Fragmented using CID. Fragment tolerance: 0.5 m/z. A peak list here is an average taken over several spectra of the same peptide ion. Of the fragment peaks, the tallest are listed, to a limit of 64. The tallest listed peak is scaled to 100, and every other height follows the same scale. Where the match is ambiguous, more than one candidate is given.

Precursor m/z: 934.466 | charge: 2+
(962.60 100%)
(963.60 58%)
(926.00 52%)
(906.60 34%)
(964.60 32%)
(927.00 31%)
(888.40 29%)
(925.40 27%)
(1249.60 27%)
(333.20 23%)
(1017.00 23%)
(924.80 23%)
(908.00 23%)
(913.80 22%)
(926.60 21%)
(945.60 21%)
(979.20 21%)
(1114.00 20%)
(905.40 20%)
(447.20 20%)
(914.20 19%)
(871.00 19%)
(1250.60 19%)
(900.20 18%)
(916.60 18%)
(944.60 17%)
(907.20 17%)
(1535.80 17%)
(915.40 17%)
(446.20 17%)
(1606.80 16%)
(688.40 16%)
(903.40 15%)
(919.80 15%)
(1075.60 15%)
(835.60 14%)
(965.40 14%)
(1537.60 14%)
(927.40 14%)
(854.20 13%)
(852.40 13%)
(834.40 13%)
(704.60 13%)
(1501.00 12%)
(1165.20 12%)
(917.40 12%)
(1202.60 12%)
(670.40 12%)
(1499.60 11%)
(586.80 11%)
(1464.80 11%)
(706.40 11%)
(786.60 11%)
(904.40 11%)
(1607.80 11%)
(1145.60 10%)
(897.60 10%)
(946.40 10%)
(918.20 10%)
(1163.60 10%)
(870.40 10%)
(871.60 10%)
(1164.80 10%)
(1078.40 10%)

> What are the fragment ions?
y3 = 333.20 | y4 = 446.20 | y7 = 834.40 | y8 = 905.40 | y9 = 962.60 | y10 = 1075.60 | y12 = 1249.60 | b7 = 706.40 | b9 = 906.60 | b12 = 1163.60 | b15 = 1535.80 | b16 = 1606.80 | y9-18 = 944.60 | b7-18 or y6-17 = 688.40 | y8-17 or b9-18 = 888.40 | b10-18 or y9-17 = 945.60 | b12-18 or y11-17 = 1145.60 | precursor-18^2+ = 925.40 | y12 isotope = 1250.60 | b16 isotope = 1607.80

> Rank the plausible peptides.
AMTTTLSSLGAEC[Carbamidomethyl]VIASR (0.99)

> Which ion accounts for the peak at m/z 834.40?
The signal at m/z 834.40 is annotated y7: the last 7 residues (ECVIASR), charge 1+.

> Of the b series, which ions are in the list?
b7, b9, b12, b15 and b16.

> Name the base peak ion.
m/z 962.60 is identified as y9, representing the last 9 residues (GAECVIASR), charge 1+.